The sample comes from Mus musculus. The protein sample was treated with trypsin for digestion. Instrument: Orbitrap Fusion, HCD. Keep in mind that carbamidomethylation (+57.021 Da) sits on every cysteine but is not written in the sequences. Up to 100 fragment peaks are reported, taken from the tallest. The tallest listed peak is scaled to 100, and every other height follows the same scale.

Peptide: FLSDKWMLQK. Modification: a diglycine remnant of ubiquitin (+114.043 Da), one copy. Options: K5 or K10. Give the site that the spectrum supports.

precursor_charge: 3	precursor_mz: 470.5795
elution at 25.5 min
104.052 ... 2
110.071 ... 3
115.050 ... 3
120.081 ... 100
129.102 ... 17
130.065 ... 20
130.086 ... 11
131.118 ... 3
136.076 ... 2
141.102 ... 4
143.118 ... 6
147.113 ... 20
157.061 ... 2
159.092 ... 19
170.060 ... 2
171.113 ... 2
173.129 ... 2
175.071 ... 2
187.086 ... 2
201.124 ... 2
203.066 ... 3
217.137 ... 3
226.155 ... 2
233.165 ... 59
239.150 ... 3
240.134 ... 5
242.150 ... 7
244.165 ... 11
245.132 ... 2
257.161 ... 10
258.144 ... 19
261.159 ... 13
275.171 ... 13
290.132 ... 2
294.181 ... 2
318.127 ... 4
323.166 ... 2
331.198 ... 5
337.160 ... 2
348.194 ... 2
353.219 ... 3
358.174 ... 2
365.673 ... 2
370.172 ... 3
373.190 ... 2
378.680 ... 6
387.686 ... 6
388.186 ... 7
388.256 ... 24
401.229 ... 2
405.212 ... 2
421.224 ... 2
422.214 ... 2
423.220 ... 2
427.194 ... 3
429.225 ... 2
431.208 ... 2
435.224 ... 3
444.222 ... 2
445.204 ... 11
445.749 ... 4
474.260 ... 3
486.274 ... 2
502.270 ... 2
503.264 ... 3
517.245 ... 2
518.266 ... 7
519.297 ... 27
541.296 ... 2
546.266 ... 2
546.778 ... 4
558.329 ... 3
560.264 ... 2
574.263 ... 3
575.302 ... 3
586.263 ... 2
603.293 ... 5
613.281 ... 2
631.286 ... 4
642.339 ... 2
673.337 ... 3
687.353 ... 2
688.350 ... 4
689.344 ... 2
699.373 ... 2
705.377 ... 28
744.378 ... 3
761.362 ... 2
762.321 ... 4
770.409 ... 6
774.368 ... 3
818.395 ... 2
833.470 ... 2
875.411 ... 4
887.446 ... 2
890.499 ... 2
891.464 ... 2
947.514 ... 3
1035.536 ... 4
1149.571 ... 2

Take y_3+ at 388.256, y_4+ at 519.297 and y_5+ at 705.377: this evidence fits K5 and not K10. The site of modification is K5; the peptide is FLSDK(gg)WMLQK.

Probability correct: 0.99
Fragment annotation:
104.052 → immonium M
120.081 → immonium F
129.102 → y_1-H2O+
130.086 → y_1-NH3+
147.113 → y_1+
159.092 → immonium W
173.129 → int LS-CO
175.071 → int SD-CO
201.124 → int LS
203.066 → int SD
217.137 → int ML-CO
233.165 → a_2+
242.150 → int LQ
245.132 → int ML
257.161 → y_2-H2O+
258.144 → y_2-NH3+
261.159 → b_2+
275.171 → y_2+
290.132 → int WM-CO
318.127 → int WM
348.194 → b_3+
358.174 → int DK(gg)
373.190 → int MLQ
388.256 → y_3+
401.229 → int K(gg)W-CO
429.225 → int K(gg)W
431.208 → int WML
445.204 → b_4-H2O+
474.260 → y_6++
502.270 → y_4-NH3+
519.297 → y_4+
560.264 → int K(gg)WM
631.286 → int SDK(gg)W
687.353 → b_5-H2O+
688.350 → y_5-NH3+
705.377 → y_5+
947.514 → y_6+
1149.571 → y_8+